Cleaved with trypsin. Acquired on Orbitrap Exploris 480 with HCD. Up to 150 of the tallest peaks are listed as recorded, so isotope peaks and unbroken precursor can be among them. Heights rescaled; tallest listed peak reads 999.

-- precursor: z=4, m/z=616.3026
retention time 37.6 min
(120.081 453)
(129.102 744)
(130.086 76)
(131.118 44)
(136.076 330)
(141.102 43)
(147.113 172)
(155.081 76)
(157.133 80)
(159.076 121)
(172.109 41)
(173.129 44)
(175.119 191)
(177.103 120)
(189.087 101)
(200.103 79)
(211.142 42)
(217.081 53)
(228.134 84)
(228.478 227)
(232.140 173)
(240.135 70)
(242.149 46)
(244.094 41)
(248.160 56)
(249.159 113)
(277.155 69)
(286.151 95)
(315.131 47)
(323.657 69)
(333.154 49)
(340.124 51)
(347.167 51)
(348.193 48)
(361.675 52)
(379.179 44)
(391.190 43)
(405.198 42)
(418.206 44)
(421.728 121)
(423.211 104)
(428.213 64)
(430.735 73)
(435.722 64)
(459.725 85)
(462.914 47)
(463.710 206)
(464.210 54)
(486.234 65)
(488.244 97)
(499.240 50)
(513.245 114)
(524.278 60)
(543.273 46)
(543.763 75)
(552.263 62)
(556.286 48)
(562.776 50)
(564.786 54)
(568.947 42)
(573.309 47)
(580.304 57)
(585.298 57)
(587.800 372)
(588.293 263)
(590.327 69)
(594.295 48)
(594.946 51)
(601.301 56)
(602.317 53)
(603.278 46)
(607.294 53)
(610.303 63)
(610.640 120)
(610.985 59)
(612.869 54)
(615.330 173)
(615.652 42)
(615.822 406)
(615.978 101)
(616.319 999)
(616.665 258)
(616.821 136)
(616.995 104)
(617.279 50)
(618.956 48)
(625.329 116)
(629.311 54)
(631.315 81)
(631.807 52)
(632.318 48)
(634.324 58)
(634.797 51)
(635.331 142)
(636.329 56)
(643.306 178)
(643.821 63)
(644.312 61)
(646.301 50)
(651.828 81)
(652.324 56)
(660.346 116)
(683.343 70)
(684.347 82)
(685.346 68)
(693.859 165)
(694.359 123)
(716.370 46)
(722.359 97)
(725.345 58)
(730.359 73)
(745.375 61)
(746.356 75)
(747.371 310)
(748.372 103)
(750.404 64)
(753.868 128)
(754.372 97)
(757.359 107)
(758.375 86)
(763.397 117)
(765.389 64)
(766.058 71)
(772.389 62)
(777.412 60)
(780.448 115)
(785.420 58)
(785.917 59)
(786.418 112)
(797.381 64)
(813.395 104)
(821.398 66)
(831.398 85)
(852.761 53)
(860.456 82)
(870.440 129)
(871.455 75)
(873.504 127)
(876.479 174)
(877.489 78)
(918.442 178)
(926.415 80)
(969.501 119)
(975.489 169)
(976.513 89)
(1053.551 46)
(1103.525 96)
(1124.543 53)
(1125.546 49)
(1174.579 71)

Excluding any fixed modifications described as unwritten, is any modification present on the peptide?
Yes, list deamidation on N21.

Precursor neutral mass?
Taking the proton mass 1.00728 off the m/z and then multiplying by 4 gives 2461.181 Da.

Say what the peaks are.
Imm-F at 120.08; y11^2+ at 587.80; y7 at 747.37; y1 at 175.12; y6-NH3 at 643.31; y2 at 232.14; y9 at 975.49; y14^2+ at 753.87; y8-H2O^2+ at 421.73; y6 at 660.35; y7 13C at 748.37; a2 at 189.09; y14^2+ 13C at 754.37; y9^2+ at 488.24; y10 at 1103.53; b6 at 684.35; y8 at 860.46; y12^2+ at 651.83; y10-NH3^2+ at 543.76; y7-NH3 at 730.36; y8^2+ at 430.74; y11 at 1174.58; b6 13C at 685.35; precursor^3+ at 821.40; b8^2+ at 428.21; y6-NH3 13C at 644.31; y13^2+ at 725.35; y12^2+ 13C at 652.32; b2 at 217.08; y3 at 347.17; int(GFQ) at 333.15; int(AQD) at 315.13; y10-H2O^2+ at 543.27; b7-NH3^2+ at 391.19

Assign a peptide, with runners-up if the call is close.
SEKPLENGTGFQAQDISGQKN[+0.9840]GR, probability 0.99

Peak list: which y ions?
y1, y2, y3, y6, y7, y8, y9, y10, y11, y12, y13 and y14.

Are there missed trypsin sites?
The peptide has 1, after K20.